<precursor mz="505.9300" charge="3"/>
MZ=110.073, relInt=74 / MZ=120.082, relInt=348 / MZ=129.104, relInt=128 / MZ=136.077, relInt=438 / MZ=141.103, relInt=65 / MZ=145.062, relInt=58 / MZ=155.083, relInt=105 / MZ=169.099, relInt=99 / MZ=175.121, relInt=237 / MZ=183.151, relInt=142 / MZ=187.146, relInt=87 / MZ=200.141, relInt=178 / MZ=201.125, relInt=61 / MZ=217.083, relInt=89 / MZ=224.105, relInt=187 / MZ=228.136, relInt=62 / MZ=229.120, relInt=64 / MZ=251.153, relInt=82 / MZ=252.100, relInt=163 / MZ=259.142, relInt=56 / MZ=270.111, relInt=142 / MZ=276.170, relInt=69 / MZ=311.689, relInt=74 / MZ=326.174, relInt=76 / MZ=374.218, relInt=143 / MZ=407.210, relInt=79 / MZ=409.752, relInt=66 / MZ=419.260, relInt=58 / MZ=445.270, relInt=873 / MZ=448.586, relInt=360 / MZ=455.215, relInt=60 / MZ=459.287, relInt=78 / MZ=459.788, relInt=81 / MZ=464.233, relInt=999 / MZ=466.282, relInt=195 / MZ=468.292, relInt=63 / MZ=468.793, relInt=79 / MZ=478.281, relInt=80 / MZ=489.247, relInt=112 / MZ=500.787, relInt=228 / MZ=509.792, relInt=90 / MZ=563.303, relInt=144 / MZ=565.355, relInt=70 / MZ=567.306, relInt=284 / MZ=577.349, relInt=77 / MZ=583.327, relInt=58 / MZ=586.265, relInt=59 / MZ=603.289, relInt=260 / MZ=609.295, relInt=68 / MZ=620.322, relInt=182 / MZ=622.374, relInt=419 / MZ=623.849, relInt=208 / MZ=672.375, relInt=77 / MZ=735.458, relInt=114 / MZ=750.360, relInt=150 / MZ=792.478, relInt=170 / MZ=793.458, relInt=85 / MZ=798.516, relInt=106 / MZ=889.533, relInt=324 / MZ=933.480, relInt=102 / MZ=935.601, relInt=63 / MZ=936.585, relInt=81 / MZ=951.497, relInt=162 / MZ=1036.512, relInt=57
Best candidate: DGPLDEPGLGVYKR (confidence 90%)
Modified residues: none
Formula: C67H106N18O22
Share of listed intensity explained: 50%
Species: Homo sapiens
Measured neutral mass: 1514.768 Da
Order not shown by the fragments: D1-G2, Y12-K13
Ion assignments: 175.121 [y1]; 466.282 [y3]; 565.355 [y4]; 622.374 [y5]; 311.689 [y5^2]; 735.458 [y6]; 792.478 [y7]; 889.533 [y8]; 445.270 [y8^2]; 509.792 [y9^2]; 567.306 [y10^2]; 623.849 [y11^2]; 672.375 [y12^2]; 448.586 [y12^3]; 270.111 [b3]; 500.787 [y9-H2O^2]; 252.100 [b3-H2O]; 145.062 [a2]; 155.083 [int GP]; 201.125 [int LD-CO]; 228.136 [int GLG]; 229.120 [int LD]; 326.174 [int PLD]; 455.215 [int PLDE]; 609.295 [int PLDEPG]; 136.077 [imm Y]

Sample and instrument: Sample from Homo sapiens. Protease used: trypsin. The data were collected using HCD fragmentation.